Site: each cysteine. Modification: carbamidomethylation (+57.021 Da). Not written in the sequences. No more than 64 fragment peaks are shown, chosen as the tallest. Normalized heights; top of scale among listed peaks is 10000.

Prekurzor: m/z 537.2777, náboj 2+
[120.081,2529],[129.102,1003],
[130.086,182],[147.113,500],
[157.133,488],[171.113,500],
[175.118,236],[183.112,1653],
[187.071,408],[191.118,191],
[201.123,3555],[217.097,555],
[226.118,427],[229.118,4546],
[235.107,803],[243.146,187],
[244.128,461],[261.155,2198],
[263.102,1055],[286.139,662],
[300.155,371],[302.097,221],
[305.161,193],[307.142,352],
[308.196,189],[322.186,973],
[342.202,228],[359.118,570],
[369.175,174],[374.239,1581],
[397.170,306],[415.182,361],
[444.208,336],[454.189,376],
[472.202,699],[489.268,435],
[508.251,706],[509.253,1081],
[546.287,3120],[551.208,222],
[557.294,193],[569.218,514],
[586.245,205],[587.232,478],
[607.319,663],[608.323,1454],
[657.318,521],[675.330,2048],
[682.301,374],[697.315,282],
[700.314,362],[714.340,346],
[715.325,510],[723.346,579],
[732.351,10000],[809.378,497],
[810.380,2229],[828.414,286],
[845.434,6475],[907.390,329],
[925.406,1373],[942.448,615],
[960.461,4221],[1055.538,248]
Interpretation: LDLGEGDLNK
Conf.: confident
Mods: none | Precursor error: +0.7 ppm | Share of listed intensity explained: 67% | Backbone bonds with an ion: 9 of 9 | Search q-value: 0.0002
Peak annotations: 732.351 [y7], 845.434 [y8], 229.118 [b2], 960.461 [y9], 201.123 [a2], 546.287 [y5], 261.155 [y2], 675.330 [y6], 374.239 [y3], 129.102 [y1-H2O], 286.139 [DLG internal], 942.448 [y9-H2O], 359.118 [GEGD internal], 657.318 [y6-H2O], 715.325 [y7-NH3], 171.113 [LG internal], 147.113 [y1], 244.128 [y2-NH3], 489.268 [y4], 187.071 [GE internal], 682.301 [b7-H2O], 300.155 [LGE internal], 700.314 [b7], 415.182 [DLGE internal], 714.340 [y7-H2O], 828.414 [y8-NH3], 342.202 [b3], 302.097 [EGD internal], 243.146 [y2-H2O], 130.086 [y1-NH3]

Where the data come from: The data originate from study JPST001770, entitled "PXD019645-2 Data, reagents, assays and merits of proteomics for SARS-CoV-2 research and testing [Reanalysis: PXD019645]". The proteins had been digested by trypsin. Recorded on Orbitrap Fusion Lumos.